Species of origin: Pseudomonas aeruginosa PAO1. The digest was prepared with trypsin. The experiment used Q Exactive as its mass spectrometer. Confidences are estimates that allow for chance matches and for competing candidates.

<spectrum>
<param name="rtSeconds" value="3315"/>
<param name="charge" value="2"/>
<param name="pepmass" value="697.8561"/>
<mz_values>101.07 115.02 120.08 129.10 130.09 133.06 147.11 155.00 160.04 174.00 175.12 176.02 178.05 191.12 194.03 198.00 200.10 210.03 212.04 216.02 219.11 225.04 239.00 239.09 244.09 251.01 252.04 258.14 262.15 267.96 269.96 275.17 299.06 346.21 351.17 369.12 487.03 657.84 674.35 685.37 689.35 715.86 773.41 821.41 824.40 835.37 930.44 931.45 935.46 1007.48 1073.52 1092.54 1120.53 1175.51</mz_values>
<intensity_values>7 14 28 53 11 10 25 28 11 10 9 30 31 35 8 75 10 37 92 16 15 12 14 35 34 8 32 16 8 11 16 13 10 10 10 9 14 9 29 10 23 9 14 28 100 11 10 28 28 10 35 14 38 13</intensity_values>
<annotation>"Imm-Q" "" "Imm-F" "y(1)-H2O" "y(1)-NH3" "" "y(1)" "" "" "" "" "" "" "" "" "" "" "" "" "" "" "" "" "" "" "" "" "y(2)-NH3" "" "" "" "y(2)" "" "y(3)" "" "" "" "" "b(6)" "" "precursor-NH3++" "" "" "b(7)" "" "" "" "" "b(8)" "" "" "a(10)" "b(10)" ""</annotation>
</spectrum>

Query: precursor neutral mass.
Neutral mass: 1393.698 Da; formula: (m/z − 1.00728) × 2.

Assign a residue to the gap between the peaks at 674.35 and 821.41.
A difference of 147.06 is observed; it matches phenylalanine (F), residue mass 147.07.

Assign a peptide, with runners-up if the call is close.
1. SRSETLFNNAQK, probability 99%

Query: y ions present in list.
y1, y2 and y3.

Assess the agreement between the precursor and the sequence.
Calculated m/z 697.8548 implies an error of +1.9 ppm.